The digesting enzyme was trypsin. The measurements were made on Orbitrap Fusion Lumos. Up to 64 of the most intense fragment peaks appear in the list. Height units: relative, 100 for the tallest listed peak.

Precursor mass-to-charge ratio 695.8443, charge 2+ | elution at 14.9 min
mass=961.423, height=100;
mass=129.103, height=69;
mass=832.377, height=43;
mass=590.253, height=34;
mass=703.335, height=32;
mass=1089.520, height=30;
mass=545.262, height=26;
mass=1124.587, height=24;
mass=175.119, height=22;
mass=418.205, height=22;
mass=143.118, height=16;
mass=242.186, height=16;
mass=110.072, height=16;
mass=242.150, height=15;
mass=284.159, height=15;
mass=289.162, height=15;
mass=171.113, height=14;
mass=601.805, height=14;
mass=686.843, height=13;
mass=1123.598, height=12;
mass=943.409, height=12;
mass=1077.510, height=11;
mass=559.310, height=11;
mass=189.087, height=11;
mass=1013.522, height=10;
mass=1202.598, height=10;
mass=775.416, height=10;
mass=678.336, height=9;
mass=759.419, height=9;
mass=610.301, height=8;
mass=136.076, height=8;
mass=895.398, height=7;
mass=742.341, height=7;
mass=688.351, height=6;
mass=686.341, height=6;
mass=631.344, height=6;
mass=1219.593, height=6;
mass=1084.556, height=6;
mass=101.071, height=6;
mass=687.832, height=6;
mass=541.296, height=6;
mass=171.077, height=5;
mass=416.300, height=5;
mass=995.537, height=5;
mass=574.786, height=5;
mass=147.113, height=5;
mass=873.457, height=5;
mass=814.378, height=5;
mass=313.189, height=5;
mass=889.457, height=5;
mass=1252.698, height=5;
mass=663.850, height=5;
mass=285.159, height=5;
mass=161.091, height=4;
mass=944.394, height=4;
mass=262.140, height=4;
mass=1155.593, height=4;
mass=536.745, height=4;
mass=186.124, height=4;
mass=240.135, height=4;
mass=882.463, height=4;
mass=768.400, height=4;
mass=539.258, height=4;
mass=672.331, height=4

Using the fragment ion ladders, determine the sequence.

Taking the precursor at m/z 695.8443 with its charge of 2+, we get a neutral mass of 1389.674 Da.

In the y series, reading runs from the C-terminus and begins at water plus a proton (19.018):
y1 175.119: +156.101 = R
y2 289.162: +114.043 = N
y3 418.205: +129.043 = E
y5 590.253: +172.048 = a gap, perhaps D + G
y6 703.335: +113.082 = L/I
y7 832.377: +129.042 = E
y8 961.423: +129.046 = E
y9 1089.520: +128.097 = K
y10 1202.598: +113.078 = L/I
Subtracting the last y ion from MH+: 188.08 = a gap, perhaps S + T

From a start of one proton (1.007), the b ions read from the N-terminal end:
b2 189.087: +188.080 = a gap, perhaps G + M, or S + T
b? 559.310: +370.223 = a gap, not read here
b? 688.351: +129.041 = E

That gives <gap 188.080>LKEEL<gap 172.048>ENR; these steps do not settle the rest. L = Leu or Ile.

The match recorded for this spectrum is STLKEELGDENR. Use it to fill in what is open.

188.080: ST, 188.080 by calculation
172.048: GD, 172.048 by calculation
The whole peptide comes to 1389.674 Da, against 1389.674 measured.

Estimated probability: 99%
Peaks accounted for: int. LG-CO at 143.118 | a2 at 161.091 | b2-H2O at 171.077 | int. LG at 171.113 | y1 at 175.119 | b2 at 189.087 | int. LK at 242.186 | b3-H2O at 284.159 | y2 at 289.162 | y3 at 418.205 | y9-NH3++ at 536.745 | b5-H2O at 541.296 | y9++ at 545.262 | b5 at 559.310 | y5 at 590.253 | y10++ at 601.805 | p-H2O++ at 686.843 | b6 at 688.351 | y6 at 703.335 | y7 at 832.377 | y8-H2O at 943.409 | y8-NH3 at 944.394 | y8 at 961.423 | y9 at 1089.520 | y10 at 1202.598